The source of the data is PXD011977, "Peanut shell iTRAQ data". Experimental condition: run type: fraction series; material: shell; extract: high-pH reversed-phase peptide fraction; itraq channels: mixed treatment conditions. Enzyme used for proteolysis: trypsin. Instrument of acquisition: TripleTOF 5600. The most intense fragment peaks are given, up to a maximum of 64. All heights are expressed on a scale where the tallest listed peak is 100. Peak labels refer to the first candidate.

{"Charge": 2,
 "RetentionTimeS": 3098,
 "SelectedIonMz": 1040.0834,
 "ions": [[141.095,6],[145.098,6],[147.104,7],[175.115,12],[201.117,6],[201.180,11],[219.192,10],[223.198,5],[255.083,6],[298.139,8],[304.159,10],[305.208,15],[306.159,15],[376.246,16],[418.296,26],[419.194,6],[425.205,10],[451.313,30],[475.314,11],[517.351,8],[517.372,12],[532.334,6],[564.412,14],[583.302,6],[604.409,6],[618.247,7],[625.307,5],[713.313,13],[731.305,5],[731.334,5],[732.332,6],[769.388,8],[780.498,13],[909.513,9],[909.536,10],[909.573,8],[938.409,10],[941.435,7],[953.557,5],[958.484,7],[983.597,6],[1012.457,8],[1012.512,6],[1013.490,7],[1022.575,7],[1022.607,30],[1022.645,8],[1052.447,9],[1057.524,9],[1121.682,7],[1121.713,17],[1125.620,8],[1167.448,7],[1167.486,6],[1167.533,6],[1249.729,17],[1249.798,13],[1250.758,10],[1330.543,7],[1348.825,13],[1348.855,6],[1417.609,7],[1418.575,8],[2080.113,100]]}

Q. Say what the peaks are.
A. y1 +K[iTRAQ8plex] = 451.31; y2 +I = 564.41; y4 +SE = 780.50; y5 +E = 909.51; y6 +L = 1022.61; y7 +V = 1121.68; y8 +Q = 1249.73; y9 +V = 1348.83; b6 = 618.25; b7 +L = 731.33; b10 +VQV = 1057.52; b7-H2O = 713.31; b9-NH3 = 941.44

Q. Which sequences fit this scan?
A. {"TSADENLVQVLESEIK[iTRAQ8plex]": 0.99}

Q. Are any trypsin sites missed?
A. No missed sites.

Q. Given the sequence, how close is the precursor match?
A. Calculated m/z 1040.0598 implies an error of +22.7 ppm.